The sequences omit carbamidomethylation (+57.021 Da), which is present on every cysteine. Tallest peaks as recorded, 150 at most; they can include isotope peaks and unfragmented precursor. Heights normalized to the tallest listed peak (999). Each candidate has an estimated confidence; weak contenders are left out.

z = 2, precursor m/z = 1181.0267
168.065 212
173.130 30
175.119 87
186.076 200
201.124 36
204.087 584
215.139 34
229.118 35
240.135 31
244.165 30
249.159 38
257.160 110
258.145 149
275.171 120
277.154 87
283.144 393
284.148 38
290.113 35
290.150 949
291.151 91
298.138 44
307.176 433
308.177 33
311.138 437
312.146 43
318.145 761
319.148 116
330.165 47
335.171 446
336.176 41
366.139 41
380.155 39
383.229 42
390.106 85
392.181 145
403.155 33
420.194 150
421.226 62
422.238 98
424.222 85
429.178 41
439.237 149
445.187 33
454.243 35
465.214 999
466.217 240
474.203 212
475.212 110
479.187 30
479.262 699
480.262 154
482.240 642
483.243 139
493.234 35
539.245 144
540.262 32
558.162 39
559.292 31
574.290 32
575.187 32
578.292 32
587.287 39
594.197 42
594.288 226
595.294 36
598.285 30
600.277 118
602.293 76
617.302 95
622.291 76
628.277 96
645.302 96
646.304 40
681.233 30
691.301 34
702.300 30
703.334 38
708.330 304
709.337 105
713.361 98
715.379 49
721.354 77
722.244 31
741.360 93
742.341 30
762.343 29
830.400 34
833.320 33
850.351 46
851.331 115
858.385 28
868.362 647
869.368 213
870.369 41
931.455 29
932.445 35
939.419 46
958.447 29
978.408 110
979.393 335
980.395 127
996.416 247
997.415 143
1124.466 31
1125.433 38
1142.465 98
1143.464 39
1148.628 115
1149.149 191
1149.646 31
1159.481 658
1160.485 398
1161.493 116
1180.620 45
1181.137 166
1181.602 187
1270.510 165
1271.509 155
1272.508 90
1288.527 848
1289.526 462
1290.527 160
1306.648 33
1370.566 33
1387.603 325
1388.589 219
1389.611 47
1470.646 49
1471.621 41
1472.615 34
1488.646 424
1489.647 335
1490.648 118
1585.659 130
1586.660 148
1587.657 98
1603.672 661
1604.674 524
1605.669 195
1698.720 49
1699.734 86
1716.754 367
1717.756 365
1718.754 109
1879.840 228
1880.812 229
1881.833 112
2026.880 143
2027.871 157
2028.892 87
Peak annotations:
ion	m/z
y2	275.171
y3	422.238
y4	479.262
y5	594.288
y6	708.330
y7	868.362
y8	996.416
y9	1159.481
y10	1288.527
y11	1387.603
y12	1488.646
y13	1603.672
y14	1716.754
y16	2026.880
b2	335.171
b3	482.240
b4	645.302
y2-H2O	257.160
y2-NH3	258.145
y6-NH3	691.301
y7-H2O	850.351
y7-NH3	851.331
y8-H2O	978.408
y8-NH3	979.393
y9-NH3	1142.465
y10-H2O	1270.510
y11-NH3	1370.566
y12-H2O	1470.646
y12-NH3	1471.621
y13-H2O	1585.659
y14-NH3	1699.734
b2-NH3	318.145
b3-NH3	465.214
b4-NH3	628.277
b5-NH3	741.360
a2	307.176
a3	454.243
internal TV-CO	173.130
internal TV	201.124
internal LD	229.118
internal YL-CO	249.159
internal YL	277.154
internal YF-CO	283.144
internal YF	311.138
internal LDT	330.165
internal CND	390.106
internal YLD	392.181
internal FYL	424.222
internal YFY	474.203
internal YFYL	587.287
internal YF-CO+i	284.148
a2+i	308.177
b2-NH3+i	319.148
b2+i	336.176
b3-NH3+i	466.217
y4+i	480.262
b3+i	483.243
y5+i	595.294
b4+i	646.304
y6+i	709.337
y7+i	869.368
y7+2i	870.369
y8-NH3+i	980.395
y8+i	997.415
y9-NH3+i	1143.464
y9+i	1160.485
y9+2i	1161.493
y10-H2O+i	1271.509
y10-H2O+2i	1272.508
y10+i	1289.526
y10+2i	1290.527
y12-NH3+i	1472.615
y12+i	1489.647
y12+2i	1490.648
y13-H2O+i	1586.660
y13-H2O+2i	1587.657
y13+i	1604.674
y13+2i	1605.669
y14+i	1717.756
y14+2i	1718.754
y16+i	2027.871
First choice: K(carb)YFYLDTVEYQCNDGFQK - probable, 85%
Modified residues: carbamylation on K1; Chemical formula: C107H149N25O34S; Explained intensity: 73%; Backbone bonds with an ion: 15 of 17; Protein: Sushi, von Willebrand factor type A, EGF and pentraxin domain-containing protein 1 (DPMN_082738, A0A9D3Y9T2); Measured neutral mass: 2360.039 Da; Residues whose order the peaks leave open: K1-Y2, Q17-K18

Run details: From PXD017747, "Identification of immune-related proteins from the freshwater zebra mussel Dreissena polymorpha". The sample material stems from Dreissena polymorpha. The peptides come from proteins digested with trypsin. Instrument | Q Exactive HF.